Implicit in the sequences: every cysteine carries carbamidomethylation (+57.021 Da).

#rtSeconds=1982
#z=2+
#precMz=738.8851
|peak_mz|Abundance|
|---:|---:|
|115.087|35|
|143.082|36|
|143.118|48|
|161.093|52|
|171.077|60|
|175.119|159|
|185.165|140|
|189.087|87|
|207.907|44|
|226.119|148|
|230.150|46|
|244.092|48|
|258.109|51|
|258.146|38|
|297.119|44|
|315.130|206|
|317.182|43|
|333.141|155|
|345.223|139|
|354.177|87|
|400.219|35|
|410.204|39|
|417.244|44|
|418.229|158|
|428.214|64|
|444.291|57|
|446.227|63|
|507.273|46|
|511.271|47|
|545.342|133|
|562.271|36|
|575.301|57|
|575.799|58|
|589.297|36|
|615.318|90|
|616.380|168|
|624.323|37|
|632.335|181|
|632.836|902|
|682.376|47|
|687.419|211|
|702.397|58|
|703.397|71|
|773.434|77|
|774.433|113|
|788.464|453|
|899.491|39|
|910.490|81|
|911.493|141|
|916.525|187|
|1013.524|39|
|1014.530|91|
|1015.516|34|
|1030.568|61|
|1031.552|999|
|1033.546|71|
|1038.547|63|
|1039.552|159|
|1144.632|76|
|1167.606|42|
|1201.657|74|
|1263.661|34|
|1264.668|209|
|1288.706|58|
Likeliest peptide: TSSGIN[Deamidated]QTAATVGLR
Confidence: confident
PTMs: deamidation on N6; Molecular formula: C60H105N19O24; Share of listed intensity explained: 52%; Bond coverage: 12 of 14; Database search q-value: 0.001; Observed mass: 1475.756 Da
Ion assignments:
- 115.09: int AA-CO
- 143.08: int AA
- 161.09: a2
- 171.08: b2-H2O
- 175.12: y1
- 189.09: b2
- 244.09: int N[Deamidated]Q
- 258.11: b3-H2O
- 258.15: int SGI
- 315.13: b4-H2O
- 333.14: b4
- 345.22: y3
- 418.23: a5
- 428.21: b5-H2O
- 444.29: y4
- 446.23: b5
- 507.27: y10-H2O++
- 545.34: y5
- 616.38: y6
- 687.42: y7
- 788.46: y8
- 899.49: y9-NH3
- 916.53: y9
- 1014.53: y10-NH3
- 1031.55: y10
- 1144.63: y11
- 1201.66: y12

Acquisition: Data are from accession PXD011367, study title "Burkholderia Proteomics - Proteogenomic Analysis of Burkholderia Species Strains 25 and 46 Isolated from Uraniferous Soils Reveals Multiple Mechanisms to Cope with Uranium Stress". organism=Burkholderia sp. H5.7(2011). Sample details: strain: SRS-46; genome: SAMN08567954; material: cells; treatment: untreated (no uranium); dose: 0 µM uranium; time: 1 day; medium: 4 M medium with 0.04% yeast extract. Proteins were proteolysed with trypsin. Instrument | Q Exactive.